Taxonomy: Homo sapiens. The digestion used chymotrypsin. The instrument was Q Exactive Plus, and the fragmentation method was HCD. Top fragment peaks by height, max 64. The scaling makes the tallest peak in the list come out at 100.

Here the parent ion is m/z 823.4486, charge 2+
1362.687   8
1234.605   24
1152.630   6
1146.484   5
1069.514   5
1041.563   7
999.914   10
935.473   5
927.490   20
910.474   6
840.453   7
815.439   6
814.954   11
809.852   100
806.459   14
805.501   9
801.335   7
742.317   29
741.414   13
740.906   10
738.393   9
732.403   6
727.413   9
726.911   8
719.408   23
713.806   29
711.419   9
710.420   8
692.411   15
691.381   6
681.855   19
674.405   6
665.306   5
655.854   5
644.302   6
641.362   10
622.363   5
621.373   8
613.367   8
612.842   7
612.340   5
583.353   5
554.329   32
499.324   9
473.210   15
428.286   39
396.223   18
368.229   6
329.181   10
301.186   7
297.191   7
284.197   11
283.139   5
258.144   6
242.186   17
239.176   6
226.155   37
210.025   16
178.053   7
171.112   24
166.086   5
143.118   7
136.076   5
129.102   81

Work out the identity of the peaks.
a2 143.118
y1 166.086
b2 171.112
TGV internal 258.144
b3 284.197
PKA internal 297.191
KAT internal 301.186
ATGV internal 329.181
PKATGV internal 554.329
b6 583.353
b12^2+ 612.340
b12^2+ M+1 612.842
y6 622.363
y13^2+ 681.855
b14^2+ 691.381
b7 711.419
y7 719.408
b15-NH3^2+ 732.403
y14^2+ 738.393
b15^2+ 740.906
b15^2+ M+1 741.414
b8 840.453
b9-NH3 910.474
b9 927.490
y9 935.473
b11 1152.630
y12 1234.605
y13 1362.687

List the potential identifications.
* VAIKGNQESPKATGVF [0.99]